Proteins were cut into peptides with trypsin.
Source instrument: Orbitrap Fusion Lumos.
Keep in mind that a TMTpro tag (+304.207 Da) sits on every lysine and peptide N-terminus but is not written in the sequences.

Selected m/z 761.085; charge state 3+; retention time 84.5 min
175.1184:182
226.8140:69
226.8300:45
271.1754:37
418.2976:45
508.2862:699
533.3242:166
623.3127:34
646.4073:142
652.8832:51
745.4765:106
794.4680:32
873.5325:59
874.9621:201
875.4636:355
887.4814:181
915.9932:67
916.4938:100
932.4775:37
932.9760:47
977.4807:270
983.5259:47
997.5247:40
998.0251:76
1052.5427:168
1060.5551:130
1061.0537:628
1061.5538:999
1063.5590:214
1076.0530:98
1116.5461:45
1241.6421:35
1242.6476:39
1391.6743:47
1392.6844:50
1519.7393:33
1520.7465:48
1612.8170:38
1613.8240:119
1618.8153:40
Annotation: 175.1184 -> y1 | 271.1754 -> y2-NH3 | 418.2976 -> b1 | 508.2862 -> y4 | 533.3242 -> b2 | 623.3127 -> y5 | 646.4073 -> b3 | 652.8832 -> b8++ | 745.4765 -> b4 | 873.5325 -> b5 | 874.9621 -> y14++ | 875.4636 -> y14++ 13C | 887.4814 -> b12++ | 915.9932 -> b13++ | 916.4938 -> b13++ 13C | 932.4775 -> y15++ | 932.9760 -> y15++ 13C | 977.4807 -> y8 | 997.5247 -> b14++ | 998.0251 -> b14++ 13C | 1116.5461 -> y9-NH3 | 1391.6743 -> y11-NH3 | 1392.6844 -> y11-NH3 13C | 1519.7393 -> y12-NH3 | 1520.7465 -> y12-NH3 13C | 1618.8153 -> y13-NH3
Match: LDLVQFQRPAWDGYLR, confident
Theoretical neutral mass: 2280.2340 Da
Explained intensity: 54%
Bonds covered: 11 of 15
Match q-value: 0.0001
Neutral mass: 2280.233 Da
Residues the ladder does not order: F6-R8, P9-W11